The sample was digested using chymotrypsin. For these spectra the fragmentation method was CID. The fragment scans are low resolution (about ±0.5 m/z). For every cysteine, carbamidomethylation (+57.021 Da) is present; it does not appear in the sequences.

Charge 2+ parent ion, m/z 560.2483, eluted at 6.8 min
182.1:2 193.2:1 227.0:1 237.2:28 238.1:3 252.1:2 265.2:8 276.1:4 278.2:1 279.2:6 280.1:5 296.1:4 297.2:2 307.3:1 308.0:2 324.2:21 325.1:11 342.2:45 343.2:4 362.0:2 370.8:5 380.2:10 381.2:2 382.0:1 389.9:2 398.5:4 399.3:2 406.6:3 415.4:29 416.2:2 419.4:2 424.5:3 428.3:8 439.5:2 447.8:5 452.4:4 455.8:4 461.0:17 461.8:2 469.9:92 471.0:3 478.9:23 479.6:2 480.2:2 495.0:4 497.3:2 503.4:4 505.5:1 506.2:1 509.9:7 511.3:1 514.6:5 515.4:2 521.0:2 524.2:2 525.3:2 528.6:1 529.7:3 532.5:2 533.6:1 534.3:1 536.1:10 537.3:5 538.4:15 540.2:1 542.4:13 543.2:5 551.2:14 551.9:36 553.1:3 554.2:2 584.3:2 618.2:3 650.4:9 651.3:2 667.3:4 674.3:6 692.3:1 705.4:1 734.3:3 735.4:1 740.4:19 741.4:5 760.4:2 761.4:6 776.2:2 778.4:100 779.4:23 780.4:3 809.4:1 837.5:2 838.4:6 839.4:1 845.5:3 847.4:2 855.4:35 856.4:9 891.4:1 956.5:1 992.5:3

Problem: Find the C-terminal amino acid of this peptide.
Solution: Tyrosine (Y).

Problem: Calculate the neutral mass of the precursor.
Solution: A neutral mass of 1118.482 Da follows from (m/z − 1.00728) × 2.

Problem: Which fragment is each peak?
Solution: y2 +CY = 342.2 | y4 +NK = 584.3 | y5 +R = 740.4 | y5 2+ = 370.8 | y6 +D = 855.4 | y6 2+ = 428.3 | b2 +TY = 265.2 | b3 +D = 380.2 | b4 +R = 536.1 | b5 +N = 650.4 | b6 +K = 778.4 | b7 2+ +C = 469.9 | y2-H2O = 324.2 | y6-H2O = 837.5 | y6-NH3 = 838.4 | b6-H2O = 760.4 | b6-NH3 = 761.4 | a2 = 237.2 | precursor-H2O 2+ = 551.2 | b3 isotope = 381.2 | b5 isotope = 651.3 | y5 isotope = 741.4 | b6 isotope = 779.4 | y6-NH3 isotope = 839.4 | y6 isotope = 856.4

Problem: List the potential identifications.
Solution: TYDRNKCY, near certain

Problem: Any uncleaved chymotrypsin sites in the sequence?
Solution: missed=1; after Y2.

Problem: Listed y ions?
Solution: y2, y4, y5 and y6.